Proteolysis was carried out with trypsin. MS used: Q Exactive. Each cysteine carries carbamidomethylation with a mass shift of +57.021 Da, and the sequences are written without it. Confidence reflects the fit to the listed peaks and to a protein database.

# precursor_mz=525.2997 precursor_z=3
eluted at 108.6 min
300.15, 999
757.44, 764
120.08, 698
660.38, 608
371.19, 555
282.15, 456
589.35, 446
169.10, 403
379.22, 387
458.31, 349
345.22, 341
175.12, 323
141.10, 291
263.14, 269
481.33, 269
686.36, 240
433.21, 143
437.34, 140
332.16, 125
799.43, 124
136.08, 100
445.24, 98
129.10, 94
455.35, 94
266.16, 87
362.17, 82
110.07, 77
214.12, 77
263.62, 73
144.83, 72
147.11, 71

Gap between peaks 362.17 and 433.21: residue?
Spacing 71.04 -> alanine (A), residue mass 71.04.

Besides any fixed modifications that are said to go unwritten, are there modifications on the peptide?
No, there is none to report.

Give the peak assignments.
| m/z | ion |
|---|---|
| 175.12 | y1 +R |
| 345.22 | y3 +GI |
| 458.31 | y4 +L |
| 589.35 | y5 +M |
| 660.38 | y6 +A |
| 757.44 | y7 +P |
| 379.22 | y7++ |
| 362.17 | b3 +TPY |
| 433.21 | b4 +A |
| 686.36 | b7-H2O |
| 799.43 | b8-H2O |
| 141.10 | internal PA-CO |
| 169.10 | internal PA |
| 445.24 | internal PYAL |
| 136.08 | Imm-Y |

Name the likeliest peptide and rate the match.
* TPYALASLPAMLGIR - near certain, 99%

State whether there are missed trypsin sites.
Missed sites: 0.

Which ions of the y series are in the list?
y1, y3, y4, y5, y6 and y7.

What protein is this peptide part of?
DUF3052 domain-containing protein (MXAN_5639, Q1D0P5), residues 2 to 16.

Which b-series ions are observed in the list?
b3 and b4.